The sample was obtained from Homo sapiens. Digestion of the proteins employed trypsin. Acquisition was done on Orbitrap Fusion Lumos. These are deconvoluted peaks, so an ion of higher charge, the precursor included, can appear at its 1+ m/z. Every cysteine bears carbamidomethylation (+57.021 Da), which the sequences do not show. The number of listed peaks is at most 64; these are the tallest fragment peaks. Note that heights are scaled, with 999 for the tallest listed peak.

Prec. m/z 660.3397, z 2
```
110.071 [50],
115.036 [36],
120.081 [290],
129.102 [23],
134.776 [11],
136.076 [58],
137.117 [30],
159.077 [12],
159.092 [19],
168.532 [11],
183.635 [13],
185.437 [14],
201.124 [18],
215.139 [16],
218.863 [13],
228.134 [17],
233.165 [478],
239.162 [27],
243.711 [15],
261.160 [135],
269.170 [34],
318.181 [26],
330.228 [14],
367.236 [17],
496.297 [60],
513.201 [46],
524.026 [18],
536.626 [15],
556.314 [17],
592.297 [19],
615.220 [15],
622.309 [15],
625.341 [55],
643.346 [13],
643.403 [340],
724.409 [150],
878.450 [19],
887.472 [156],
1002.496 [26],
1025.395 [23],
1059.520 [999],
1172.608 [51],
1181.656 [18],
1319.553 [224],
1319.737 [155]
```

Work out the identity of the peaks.
ion	m/z
imm. F	120.081
imm. Y	136.076
y1-18	137.117
NL internal	228.134
a2	233.165
b2	261.160
y2	269.170
b3	318.181
y4	496.297
y5	625.341
y6	724.409
y7	887.472
y8	1002.496
y9	1059.520
y10	1172.608

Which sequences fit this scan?
FLGDYVENLNK(+8.01)
Probability correct: 0.99

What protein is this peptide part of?
Intermembrane lipid transfer protein VPS13C (VPS13C, Q709C8), residues 14 to 24.

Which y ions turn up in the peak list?
y2, y4, y5, y6, y7, y8, y9 and y10.

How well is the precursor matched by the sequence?
The error is 0.0 ppm relative to the theoretical m/z of 660.3397.

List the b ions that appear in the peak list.
b2 and b3.